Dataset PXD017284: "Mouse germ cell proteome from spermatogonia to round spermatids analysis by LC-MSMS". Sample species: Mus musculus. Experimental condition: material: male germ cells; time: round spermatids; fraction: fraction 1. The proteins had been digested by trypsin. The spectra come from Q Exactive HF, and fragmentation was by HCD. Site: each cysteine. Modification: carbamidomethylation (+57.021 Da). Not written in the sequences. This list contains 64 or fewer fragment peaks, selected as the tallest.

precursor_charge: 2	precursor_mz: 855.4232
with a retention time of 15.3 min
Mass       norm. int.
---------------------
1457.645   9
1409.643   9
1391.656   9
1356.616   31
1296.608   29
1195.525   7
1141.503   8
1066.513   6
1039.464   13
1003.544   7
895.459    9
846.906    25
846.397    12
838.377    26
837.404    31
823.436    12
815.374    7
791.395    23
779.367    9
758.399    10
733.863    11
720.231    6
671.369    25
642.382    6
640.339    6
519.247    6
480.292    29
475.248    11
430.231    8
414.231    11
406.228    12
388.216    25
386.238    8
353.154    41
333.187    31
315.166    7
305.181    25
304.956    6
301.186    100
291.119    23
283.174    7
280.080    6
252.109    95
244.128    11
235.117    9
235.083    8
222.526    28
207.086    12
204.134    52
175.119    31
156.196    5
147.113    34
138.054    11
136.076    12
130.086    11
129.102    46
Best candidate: KDAVTEGNHSPVSSPGK
Probability correct: 0.99
PTMs: none
Formula: C71H116N22O27
Theoretical neutral mass: 1708.8380 Da
Precursor error: -3.6 ppm
Share of listed intensity explained: 45%
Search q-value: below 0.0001
Neutral mass: 1708.832 Da
Order not shown by the fragments: K1-D2, T5-E6, G7-N8, P11-V12
Ion assignments: 129.102 (y1-H2O+), 130.086 (y1-NH3+), 147.113 (y1+), 204.134 (y2+), 244.128 (b2+), 283.174 (y3-H2O+), 301.186 (y3+), 315.166 (b3+), 386.238 (a4+), 388.216 (y4+), 414.231 (b4+), 475.248 (y5+), 671.369 (y7+), 733.863 (y15++), 758.399 (y8+), 815.374 (b8+), 846.906 (prec-NH3++), 895.459 (y9+), 1039.464 (b10+), 1066.513 (y11+), 1296.608 (y13+), 1391.656 (b14-H2O+), 1409.643 (b14+)